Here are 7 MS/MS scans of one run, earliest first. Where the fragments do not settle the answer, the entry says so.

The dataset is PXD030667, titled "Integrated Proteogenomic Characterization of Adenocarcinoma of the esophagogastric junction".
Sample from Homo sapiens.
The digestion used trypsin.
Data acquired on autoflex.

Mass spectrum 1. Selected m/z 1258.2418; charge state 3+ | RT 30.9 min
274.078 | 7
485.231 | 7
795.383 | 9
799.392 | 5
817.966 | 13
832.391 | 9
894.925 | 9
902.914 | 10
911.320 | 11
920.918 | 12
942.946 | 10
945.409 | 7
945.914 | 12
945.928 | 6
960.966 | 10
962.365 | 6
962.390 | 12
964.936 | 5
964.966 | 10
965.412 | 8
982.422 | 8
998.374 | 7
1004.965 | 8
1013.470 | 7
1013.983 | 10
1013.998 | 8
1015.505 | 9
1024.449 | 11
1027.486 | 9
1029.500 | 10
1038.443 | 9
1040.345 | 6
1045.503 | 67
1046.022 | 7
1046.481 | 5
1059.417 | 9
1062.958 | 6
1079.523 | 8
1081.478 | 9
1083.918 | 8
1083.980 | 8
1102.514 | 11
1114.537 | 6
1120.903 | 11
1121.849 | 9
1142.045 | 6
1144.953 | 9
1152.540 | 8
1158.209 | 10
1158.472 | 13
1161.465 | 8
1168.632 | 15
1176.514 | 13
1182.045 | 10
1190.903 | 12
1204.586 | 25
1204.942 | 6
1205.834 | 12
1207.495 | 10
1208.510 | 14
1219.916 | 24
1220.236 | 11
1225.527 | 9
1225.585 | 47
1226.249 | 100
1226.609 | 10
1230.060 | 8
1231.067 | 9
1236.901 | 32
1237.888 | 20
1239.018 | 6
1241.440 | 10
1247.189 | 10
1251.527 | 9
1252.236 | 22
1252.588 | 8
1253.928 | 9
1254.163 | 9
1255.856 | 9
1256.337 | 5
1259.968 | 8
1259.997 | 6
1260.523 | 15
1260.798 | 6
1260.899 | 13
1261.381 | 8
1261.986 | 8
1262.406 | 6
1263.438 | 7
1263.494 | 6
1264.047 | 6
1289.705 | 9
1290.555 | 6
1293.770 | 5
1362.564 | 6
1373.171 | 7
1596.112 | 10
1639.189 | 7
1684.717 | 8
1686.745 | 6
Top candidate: [Acetyl]-MEPAPARS[Phospho]PRPQQDPARPQEPTM[Oxidation]PPPETPSEGR 60%
Explained peaks: 1045.503 y19++, 1225.585 prec-H3PO4+++, 1236.901 prec-CH4SO+++, 1252.236 prec-H2O+++, 962.390 b8, 795.383 b7, 1059.417 b9, 1231.067 y22++, 1252.588 prec-NH3+++, 1230.060 b21++, 485.231 y9++

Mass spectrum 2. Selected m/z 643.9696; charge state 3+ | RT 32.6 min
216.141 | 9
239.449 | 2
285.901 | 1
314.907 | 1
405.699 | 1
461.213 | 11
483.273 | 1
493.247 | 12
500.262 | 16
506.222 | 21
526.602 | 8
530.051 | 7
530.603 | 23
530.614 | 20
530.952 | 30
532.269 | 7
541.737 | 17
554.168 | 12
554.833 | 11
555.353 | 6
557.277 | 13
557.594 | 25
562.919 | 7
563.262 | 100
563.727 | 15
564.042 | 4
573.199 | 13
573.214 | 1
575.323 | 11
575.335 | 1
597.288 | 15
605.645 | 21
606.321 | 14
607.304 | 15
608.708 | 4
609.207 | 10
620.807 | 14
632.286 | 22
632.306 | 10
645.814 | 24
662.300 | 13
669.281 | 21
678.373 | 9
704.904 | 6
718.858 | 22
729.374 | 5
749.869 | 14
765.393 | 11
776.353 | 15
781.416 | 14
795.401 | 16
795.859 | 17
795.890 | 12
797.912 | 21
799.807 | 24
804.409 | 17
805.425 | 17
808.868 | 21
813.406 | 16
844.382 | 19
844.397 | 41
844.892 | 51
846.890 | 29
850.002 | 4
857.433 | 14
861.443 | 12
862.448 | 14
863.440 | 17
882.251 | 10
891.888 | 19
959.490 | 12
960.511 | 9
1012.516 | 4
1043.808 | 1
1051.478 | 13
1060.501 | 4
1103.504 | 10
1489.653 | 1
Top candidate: ELPPRPDS[Phospho]PPSAGPAAYK 90%
Backbone bonds with an ion: 6 of 17
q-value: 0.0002
Protein: Hypermethylated in cancer 1 protein (HIC1, Q14526)
Order taken from the database: E1-L2, P4-R5, P6-D7, S8-P9, P10-A12, G13-K18
Explained peaks: 563.262 y11++, 844.892 y16++ isotope, 844.397 y16++, 669.281 y13++, 795.859 y15++, 805.425 b7, 795.401 y16-H3PO4++, 606.321 y6, 862.448 y9 isotope, 1051.478 b9-H2O, 861.443 y9, 532.269 y5-NH3, 575.335 b5-H2O

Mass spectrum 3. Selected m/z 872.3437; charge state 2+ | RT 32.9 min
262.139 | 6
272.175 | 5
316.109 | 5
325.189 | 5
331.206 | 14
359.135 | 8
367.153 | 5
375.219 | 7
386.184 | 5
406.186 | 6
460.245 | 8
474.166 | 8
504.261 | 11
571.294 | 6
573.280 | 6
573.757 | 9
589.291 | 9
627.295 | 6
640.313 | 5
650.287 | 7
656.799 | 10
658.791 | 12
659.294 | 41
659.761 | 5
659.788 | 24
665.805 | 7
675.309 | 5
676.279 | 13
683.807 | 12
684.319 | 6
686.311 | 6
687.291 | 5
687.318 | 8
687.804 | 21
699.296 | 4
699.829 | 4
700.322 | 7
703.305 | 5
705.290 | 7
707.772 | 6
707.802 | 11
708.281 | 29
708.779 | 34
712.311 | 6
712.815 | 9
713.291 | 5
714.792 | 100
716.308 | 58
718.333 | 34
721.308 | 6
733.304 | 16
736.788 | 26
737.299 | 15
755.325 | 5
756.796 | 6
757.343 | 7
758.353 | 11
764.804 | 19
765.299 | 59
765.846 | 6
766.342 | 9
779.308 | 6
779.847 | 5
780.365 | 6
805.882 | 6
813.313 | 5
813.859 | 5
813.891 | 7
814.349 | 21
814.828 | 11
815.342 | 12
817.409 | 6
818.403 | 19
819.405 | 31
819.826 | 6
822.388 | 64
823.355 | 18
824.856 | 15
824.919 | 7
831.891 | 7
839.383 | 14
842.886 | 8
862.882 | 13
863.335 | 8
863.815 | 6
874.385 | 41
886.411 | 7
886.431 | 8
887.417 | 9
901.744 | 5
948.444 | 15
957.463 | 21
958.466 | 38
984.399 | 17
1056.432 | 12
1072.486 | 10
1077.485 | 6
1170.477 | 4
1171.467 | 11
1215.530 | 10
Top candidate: ADEPSS[Phospho]EESDLEIDK 75%; else ADEPS[Phospho]SEESDLEIDK 25%
Positional isomers that this scan does not fully resolve.
Explained peaks, assuming the first: 714.792 y12++, 819.405 y7, 823.355 prec-H3PO4++, 948.444 y8, 504.261 y4, 573.757 y10-H3PO4++, 863.335 prec-H2O++, 665.805 y12-H3PO4++, 375.219 y3, 779.308 y13++, 262.139 y2, 863.815 prec-NH3++, 1077.485 y9, 316.109 b3

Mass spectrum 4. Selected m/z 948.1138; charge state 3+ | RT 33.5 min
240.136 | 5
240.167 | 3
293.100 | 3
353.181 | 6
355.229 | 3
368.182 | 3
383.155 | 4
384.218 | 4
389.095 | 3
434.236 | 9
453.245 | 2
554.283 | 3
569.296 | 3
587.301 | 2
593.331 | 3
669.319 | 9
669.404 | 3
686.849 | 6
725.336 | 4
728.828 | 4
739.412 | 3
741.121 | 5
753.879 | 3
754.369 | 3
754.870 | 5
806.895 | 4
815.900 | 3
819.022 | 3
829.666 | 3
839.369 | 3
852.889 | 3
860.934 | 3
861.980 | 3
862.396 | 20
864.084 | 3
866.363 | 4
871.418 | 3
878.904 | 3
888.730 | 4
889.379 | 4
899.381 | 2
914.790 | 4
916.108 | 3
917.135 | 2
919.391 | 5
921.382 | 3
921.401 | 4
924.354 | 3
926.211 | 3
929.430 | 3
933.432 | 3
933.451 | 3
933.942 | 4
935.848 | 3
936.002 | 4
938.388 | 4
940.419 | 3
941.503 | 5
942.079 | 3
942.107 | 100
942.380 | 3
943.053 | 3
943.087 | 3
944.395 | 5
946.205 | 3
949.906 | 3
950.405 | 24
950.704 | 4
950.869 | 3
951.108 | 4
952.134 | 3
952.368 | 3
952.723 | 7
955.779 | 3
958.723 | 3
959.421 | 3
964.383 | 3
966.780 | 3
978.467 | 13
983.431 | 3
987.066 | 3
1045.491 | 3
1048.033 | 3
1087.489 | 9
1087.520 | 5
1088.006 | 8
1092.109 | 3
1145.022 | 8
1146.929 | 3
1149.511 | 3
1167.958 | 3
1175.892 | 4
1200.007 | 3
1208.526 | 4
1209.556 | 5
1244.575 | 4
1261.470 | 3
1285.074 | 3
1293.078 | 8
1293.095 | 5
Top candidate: EKPAQDPLY[Phospho]DVPNASGGQAGGPQRPGR 90%
Backbone bonds with an ion: 8 of 26
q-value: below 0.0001
Protein: Ras and Rab interactor 1 (RIN1, Q13671)
Order taken from the database: E1-K2, A4-Q5, P7-Y9, D10-V11, P12-S15, G16-G20, G21-R27
Explained peaks: 942.107 prec-H2O+++, 862.396 y25+++, 669.319 b6, 1145.022 y22++, 1293.095 y25++, 240.136 b2-H2O, 1087.520 y21++, 1244.575 y24++, 384.218 y7++, 753.879 y16++, 860.934 y18++, 569.296 y12++

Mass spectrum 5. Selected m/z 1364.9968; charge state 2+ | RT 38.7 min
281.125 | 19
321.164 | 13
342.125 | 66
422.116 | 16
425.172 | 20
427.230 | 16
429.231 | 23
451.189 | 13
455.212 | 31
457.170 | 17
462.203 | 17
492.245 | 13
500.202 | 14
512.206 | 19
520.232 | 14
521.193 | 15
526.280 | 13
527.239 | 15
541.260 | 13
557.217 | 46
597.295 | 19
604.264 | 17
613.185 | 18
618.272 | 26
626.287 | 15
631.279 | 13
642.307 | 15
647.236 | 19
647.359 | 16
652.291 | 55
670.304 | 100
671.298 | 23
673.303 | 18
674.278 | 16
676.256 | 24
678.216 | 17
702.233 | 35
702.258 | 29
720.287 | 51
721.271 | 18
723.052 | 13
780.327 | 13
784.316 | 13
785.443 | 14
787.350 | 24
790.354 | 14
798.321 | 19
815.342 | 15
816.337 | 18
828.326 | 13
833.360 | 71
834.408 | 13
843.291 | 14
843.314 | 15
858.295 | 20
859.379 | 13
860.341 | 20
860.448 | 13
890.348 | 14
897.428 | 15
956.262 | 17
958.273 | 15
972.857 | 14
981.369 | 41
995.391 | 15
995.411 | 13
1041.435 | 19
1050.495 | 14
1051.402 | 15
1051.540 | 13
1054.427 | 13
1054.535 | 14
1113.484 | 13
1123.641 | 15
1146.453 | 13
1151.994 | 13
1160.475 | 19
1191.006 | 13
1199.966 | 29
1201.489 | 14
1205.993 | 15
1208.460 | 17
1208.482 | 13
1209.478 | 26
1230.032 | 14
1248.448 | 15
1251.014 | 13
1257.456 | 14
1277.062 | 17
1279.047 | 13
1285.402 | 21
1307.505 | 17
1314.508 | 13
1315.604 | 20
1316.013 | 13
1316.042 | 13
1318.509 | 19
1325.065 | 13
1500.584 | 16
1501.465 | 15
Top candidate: TNPEDIYPSNPTDDDVS[Phospho]SGSSS[Phospho]ER 25%; else TNPEDIYPSNPTDDDVSS[Phospho]GSSS[Phospho]ER 20%; else TNPEDIYPSNPTDDDVS[Phospho]SGSS[Phospho]SER 15%; else TNPEDIYPSNPTDDDVSS[Phospho]GSS[Phospho]SER 10%
Positional isomers that this scan does not fully resolve.
Explained peaks, assuming the first: 670.304 b6, 833.360 b7, 342.125 int. PED, 652.291 b6-H2O, 557.217 b5, 981.369 y18-H3PO4++, 702.233 y6, 455.212 int. PEDI, 702.258 y13-H3PO4++, 618.272 int. PEDIY, 1285.402 y11, 425.172 b4-NH3, 858.295 y8-H3PO4, 816.337 b7-NH3, 604.264 y6-H3PO4, 956.262 y8, 1248.448 y22-H2O++, 642.307 a6, 1501.465 y13, 815.342 b7-H2O, 1257.456 y22++, 1314.508 y23++, 1316.013 prec-H3PO4++, 1113.484 b10-H2O, 1208.482 y22-H3PO4++

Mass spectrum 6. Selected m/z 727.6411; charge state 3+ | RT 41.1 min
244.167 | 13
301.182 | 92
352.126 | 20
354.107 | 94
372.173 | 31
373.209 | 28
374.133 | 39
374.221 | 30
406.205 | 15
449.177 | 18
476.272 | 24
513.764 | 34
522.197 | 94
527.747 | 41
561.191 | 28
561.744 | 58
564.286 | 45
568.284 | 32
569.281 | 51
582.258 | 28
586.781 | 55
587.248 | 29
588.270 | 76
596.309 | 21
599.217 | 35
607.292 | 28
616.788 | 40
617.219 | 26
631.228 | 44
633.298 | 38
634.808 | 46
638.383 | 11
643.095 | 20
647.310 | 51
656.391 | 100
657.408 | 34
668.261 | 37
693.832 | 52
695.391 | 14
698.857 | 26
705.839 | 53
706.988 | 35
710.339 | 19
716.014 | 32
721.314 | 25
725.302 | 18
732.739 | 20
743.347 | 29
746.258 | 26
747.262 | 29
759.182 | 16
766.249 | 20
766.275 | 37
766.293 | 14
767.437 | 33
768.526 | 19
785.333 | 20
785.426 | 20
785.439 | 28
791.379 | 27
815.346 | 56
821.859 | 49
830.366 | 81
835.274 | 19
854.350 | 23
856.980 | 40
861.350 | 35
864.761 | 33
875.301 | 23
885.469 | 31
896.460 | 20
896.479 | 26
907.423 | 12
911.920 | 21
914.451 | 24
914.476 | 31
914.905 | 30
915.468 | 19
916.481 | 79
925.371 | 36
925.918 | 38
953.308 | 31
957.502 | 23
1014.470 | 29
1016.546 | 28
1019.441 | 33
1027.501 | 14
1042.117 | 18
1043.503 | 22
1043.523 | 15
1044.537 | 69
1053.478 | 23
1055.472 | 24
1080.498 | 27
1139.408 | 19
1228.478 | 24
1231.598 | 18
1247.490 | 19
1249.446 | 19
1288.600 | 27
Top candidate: VSS[Phospho]PAPM[Oxidation]EGGEEEEELLGPK 80%; else VS[Phospho]SPAPM[Oxidation]EGGEEEEELLGPK 20%
Positional isomers that this scan does not fully resolve.
Protein: AT-rich interactive domain-containing protein 1A (ARID1A, O14497)
Explained peaks, assuming the first: 656.391 y6, 354.107 b3, 522.197 b5, 301.182 y3, 830.366 y15++, 586.781 y10++, 821.859 y15-NH3++, 634.808 y12-H2O++, 767.437 y7-H2O, 372.173 int. EEL, 914.476 y8, 785.439 y7, 896.479 y8-H2O, 617.219 int. PM[Oxidation]EGGE, 1249.446 b12-H2O, 1043.523 y9, 766.293 b7, 244.167 y2, 638.383 y6-H2O

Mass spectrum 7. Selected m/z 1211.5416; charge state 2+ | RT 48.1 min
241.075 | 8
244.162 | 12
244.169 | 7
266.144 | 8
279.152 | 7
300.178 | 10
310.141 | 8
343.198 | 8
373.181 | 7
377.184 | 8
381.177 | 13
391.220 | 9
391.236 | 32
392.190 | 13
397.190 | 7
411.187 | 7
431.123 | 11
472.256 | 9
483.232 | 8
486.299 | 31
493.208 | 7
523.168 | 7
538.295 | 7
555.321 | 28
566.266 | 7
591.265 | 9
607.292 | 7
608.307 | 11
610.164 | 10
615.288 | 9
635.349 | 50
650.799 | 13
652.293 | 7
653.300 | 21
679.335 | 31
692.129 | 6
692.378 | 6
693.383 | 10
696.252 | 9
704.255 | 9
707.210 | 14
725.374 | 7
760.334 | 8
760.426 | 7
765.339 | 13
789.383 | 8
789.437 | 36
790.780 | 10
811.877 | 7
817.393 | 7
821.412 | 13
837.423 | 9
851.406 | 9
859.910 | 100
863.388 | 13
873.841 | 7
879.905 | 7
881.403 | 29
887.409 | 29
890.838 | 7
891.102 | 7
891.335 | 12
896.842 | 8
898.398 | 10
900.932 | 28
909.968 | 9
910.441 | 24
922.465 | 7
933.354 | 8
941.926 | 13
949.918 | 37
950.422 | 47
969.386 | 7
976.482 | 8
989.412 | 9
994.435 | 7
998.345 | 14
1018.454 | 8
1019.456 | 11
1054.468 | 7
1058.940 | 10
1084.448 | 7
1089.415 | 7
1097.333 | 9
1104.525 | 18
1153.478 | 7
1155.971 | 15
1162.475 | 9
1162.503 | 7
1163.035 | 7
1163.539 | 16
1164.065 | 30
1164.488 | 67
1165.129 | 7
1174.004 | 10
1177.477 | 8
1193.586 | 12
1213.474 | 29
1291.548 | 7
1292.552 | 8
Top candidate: [Gln->pyro-Glu]-QPVSEPPADQVASDMPHS[Phospho]PTLR 85%
Backbone bonds with an ion: 7 of 21
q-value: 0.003
Protein: BCL-6 corepressor (BCOR, Q6W2J9)
Order taken from the database: Q1-E5, P6-A8, D9-V11, A12-D14, P16-H17, P19-R22
Explained peaks: 950.422 y17++ isotope, 949.918 y17++, 789.437 y7-H3PO4, 486.299 y4, 887.409 y7, 900.932 y17-H3PO4++, 555.321 y5-H3PO4, 653.300 y5, 1193.586 y11-H3PO4, 1058.940 b20-H2O++, 1018.454 y8, 1292.552 y11 isotope, 789.383 b8, 377.184 b4-H2O, 1291.548 y11, 692.378 y6-H3PO4